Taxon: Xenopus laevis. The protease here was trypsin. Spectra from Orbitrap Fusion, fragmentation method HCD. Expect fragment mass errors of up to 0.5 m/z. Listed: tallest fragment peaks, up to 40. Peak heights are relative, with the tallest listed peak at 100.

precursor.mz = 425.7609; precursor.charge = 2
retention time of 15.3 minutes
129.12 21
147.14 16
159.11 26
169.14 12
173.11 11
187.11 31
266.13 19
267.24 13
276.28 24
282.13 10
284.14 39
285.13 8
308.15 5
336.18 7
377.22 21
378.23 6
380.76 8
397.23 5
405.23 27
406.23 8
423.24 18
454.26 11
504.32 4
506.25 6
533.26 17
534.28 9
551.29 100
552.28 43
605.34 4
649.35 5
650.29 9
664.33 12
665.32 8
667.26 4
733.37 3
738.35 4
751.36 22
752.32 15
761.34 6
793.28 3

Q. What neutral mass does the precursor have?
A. Taking the proton mass 1.00728 off the m/z and then multiplying by 2 gives 849.507 Da.

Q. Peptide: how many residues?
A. It has 8 residues.

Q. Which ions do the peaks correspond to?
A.
* 147.14 = y1
* 284.14 = y2
* 551.29 = y5
* 276.28 = y5²⁺
* 664.33 = y6
* 751.36 = y7
* 187.11 = b2
* 129.12 = y1-H2O
* 266.13 = y2-H2O
* 533.26 = y5-H2O
* 733.37 = y7-H2O
* 169.14 = b2-H2O
* 282.13 = b3-H2O
* 159.11 = a2
* 454.26 = y4 or b5
* 552.28 = y5 13C

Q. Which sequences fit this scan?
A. VSLPGLHK
Est. probability: 0.99

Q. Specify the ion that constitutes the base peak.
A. m/z 551.29 is assigned as y5, that is, the last 5 residues (PGLHK), charge 1+.

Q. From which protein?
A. Large ribosomal subunit protein uL13 (XELAEV_18044306mg, A0A974BY93), residues 46 to 53; the same sequence is also encoded elsewhere (other genes: 1).

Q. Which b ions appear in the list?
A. b2.